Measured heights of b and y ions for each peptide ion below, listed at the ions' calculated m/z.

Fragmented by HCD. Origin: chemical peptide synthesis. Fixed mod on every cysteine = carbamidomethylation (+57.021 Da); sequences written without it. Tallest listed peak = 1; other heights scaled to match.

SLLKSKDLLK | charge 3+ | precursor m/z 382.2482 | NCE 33
-----
147.113,0.53 [y1];
201.123,0.34 [b2];
260.197,0.27 [y2];
329.218,0.13 [b6 2+];
352.221,0.03 [y6 2+];
373.281,0.19 [y3];
386.732,0.02 [b7 2+];
416.269,0.40 [y7 2+];
442.302,0.05 [b4];
472.811,0.32 [y8 2+];
488.308,0.24 [y4];
529.334,0.17 [b5];
616.403,0.12 [y5];
657.429,0.09 [b6];
703.435,1.00 [y6];
772.456,0.02 [b7];
831.530,0.27 [y7]
-----

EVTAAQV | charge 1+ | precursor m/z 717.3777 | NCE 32
-----
229.118,1.00 [b2];
246.145,0.51 [y2];
317.182,0.24 [y3];
330.166,0.49 [b3];
401.203,0.41 [b4];
472.240,0.46 [b5];
489.267,0.26 [y5];
600.299,0.20 [b6]
-----

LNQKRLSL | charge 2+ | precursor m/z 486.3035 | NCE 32
-----
132.102,0.10 [y1];
219.134,0.14 [y2];
228.134,0.18 [b2];
320.698,0.03 [b5 2+];
332.218,0.01 [y3];
356.193,0.05 [b3];
372.740,0.10 [y6 2+];
377.240,0.04 [b6 2+];
420.756,0.10 [b7 2+];
429.761,1.00 [y7 2+];
488.319,0.19 [y4];
616.414,0.42 [y5];
640.389,0.06 [b5];
744.473,0.68 [y6];
753.473,0.03 [b6];
840.505,0.04 [b7];
858.516,0.43 [y7]
-----

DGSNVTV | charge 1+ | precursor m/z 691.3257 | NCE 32
-----
173.056,0.27 [b2];
219.134,0.15 [y2];
260.088,0.25 [b3];
374.131,0.87 [b4];
473.199,1.00 [b5];
574.247,0.16 [b6]
-----

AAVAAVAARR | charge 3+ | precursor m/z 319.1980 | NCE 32
-----
143.081,0.49 [b2];
175.119,0.98 [y1];
201.632,0.02 [y3 2+];
237.151,0.08 [y4 2+];
242.150,0.48 [b3];
286.685,0.43 [y5 2+];
313.187,0.12 [b4];
322.204,0.49 [y6 2+];
331.220,0.03 [y2];
357.722,1.00 [y7 2+];
384.224,0.03 [b5];
402.257,0.11 [y3];
407.256,0.39 [y8 2+];
442.775,0.14 [y9 2+];
473.294,0.37 [y4];
572.363,0.17 [y5];
643.400,0.17 [y6];
714.437,0.15 [y7]
-----

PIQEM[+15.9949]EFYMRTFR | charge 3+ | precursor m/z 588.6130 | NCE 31
-----
175.119,0.18 [y1];
211.144,0.31 [b2];
339.203,0.10 [b3];
437.224,0.03 [y6 2+];
468.245,0.04 [b4];
510.758,0.12 [y7 2+];
575.279,0.06 [y8 2+];
648.797,0.13 [y9 2+];
713.318,0.22 [y10 2+];
777.347,1.00 [y11 2+];
833.889,0.37 [y12 2+]
-----

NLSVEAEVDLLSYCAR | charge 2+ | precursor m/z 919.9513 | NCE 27
-----
175.119,0.07 [y1];
228.134,0.74 [b2];
246.156,0.06 [y2];
315.166,0.19 [b3];
406.187,0.22 [y3];
414.235,0.05 [b4];
543.277,0.14 [b5];
569.250,0.32 [y4];
614.314,0.11 [b6];
656.282,1.00 [y5];
743.357,0.16 [b7];
769.366,0.49 [y6];
842.425,0.10 [b8];
882.450,0.33 [y7];
957.452,0.12 [b9];
997.477,0.91 [y8];
1070.536,0.10 [b10];
1096.546,0.79 [y9];
1183.620,0.06 [b11];
1225.588,0.73 [y10];
1296.625,0.89 [y11];
1425.668,1.00 [y12];
1524.736,0.38 [y13];
1593.746,0.02 [b14];
1611.768,0.48 [y14]
-----